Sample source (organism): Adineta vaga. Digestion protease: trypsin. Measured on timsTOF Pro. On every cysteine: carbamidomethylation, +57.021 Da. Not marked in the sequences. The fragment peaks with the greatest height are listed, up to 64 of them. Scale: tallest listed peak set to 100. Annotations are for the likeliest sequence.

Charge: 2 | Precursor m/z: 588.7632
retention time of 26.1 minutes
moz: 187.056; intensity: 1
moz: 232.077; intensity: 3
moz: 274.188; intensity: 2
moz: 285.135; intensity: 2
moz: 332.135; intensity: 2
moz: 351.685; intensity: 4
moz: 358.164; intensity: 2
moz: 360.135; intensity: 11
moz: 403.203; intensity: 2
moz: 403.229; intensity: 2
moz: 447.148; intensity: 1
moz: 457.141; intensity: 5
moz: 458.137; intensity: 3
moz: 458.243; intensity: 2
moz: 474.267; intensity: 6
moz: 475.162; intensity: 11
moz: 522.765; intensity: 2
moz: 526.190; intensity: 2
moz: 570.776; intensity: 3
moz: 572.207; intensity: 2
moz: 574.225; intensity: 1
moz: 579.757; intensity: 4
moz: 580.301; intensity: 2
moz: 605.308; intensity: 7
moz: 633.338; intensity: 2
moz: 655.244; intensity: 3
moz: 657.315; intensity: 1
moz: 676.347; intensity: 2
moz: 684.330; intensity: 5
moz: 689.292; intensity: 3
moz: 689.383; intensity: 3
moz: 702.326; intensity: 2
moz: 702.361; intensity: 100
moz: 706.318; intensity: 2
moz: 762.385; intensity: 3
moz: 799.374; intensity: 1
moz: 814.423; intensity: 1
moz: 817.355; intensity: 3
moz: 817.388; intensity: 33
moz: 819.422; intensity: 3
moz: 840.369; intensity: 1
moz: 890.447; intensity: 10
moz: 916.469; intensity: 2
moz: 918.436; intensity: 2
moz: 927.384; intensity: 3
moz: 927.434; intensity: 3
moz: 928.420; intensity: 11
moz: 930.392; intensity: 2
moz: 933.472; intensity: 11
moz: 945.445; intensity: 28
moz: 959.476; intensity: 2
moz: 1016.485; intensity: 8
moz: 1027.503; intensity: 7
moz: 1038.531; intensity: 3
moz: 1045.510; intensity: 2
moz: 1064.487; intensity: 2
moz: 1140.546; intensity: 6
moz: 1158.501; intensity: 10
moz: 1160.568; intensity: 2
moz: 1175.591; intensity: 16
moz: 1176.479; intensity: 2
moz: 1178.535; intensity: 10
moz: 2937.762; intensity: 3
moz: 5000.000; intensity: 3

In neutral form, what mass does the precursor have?
1175.512 Da, the result of (m/z minus 1.00728) times 2.

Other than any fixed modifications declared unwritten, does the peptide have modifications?
None to report.

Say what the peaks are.
274.188: y2+; 403.229: y3+; 474.267: y4+; 605.308: y5+; 702.361: y6+; 351.685: y6++; 817.388: y7+; 945.445: y8+; 1016.485: y9+; 232.077: b2+; 360.135: b3+; 475.162: b4+; 799.374: y7-H2O+; 927.434: y8-H2O+; 928.420: y8-NH3+; 458.137: b4-NH3+; 332.135: a3+; 579.757: parent-H2O++

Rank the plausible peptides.
1. CAQDPMAEVR (99%)

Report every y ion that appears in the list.
y2, y3, y4, y5, y6, y7, y8 and y9.

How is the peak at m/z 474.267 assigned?
The annotation at m/z 474.267 is y4+, which stands for the last 4 residues (AEVR), charge 1+.

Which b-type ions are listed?
b2, b3 and b4.